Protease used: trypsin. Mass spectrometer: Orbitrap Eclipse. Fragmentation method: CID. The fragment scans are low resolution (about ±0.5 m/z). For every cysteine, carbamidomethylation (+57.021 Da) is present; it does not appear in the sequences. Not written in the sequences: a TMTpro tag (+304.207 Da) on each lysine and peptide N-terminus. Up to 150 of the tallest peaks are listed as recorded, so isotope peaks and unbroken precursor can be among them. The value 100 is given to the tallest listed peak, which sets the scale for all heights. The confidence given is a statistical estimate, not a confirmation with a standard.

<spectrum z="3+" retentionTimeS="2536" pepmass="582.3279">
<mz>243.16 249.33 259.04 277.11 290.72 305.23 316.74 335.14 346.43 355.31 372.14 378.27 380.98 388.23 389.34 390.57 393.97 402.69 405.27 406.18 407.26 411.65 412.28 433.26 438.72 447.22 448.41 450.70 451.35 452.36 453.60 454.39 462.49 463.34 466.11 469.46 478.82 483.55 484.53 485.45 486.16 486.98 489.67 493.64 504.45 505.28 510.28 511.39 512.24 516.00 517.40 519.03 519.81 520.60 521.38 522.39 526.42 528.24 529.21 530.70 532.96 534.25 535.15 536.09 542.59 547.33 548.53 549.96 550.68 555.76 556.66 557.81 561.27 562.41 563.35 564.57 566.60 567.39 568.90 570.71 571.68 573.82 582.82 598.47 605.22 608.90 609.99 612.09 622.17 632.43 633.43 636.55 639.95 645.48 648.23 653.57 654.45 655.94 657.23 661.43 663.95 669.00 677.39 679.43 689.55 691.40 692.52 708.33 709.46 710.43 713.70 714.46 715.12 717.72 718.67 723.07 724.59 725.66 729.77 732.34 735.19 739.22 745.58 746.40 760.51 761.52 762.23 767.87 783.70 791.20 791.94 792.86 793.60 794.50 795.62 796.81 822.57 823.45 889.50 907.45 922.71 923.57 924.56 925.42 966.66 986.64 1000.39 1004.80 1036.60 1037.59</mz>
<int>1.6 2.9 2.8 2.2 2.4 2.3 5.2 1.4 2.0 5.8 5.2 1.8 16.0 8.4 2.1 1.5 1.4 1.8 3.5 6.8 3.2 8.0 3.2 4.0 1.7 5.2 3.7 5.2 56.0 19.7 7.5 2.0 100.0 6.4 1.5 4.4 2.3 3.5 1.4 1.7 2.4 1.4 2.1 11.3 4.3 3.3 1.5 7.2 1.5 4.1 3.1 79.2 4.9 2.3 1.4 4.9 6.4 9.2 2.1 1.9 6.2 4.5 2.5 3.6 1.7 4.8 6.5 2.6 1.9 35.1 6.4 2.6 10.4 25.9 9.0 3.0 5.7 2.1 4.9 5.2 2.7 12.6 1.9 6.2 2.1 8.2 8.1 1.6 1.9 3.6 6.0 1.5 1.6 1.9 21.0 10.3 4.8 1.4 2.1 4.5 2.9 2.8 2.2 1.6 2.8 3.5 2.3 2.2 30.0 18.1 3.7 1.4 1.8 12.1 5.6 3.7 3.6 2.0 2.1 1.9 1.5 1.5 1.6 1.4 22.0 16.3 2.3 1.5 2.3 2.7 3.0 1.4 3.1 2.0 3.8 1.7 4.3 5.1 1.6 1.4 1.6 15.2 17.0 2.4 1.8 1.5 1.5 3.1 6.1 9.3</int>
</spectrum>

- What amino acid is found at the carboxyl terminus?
  That is lysine (K).

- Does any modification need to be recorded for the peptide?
  No, nothing to report.

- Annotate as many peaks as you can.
  y(1) 451.35, y(3) 709.46, y(4) 822.57, y(4) 2+ 411.65, y(5) 2+ 493.64, b(2) 561.27, b(3) 632.43, b(4) 760.51, b(4) 2+ 380.98, b(5) 923.57, b(5) 2+ 462.49, b(6) 1036.60, b(6) 2+ 519.03, y(2)-H2O 562.41, b(8) 2+ or y(8)-H2O 2+ 648.23, y(1) isotope 452.36, y(3) isotope 710.43

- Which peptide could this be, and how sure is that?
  {"QQAQYLEEK": "99%"}

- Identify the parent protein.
  A-kinase anchor protein 13 (AKAP13, Q12802), residues 2590 to 2598.

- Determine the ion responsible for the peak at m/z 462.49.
  m/z 462.49: b(5) 2+, the first 5 residues (QQAQY), charge 2+.

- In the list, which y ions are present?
  y1, y3, y4 and y5.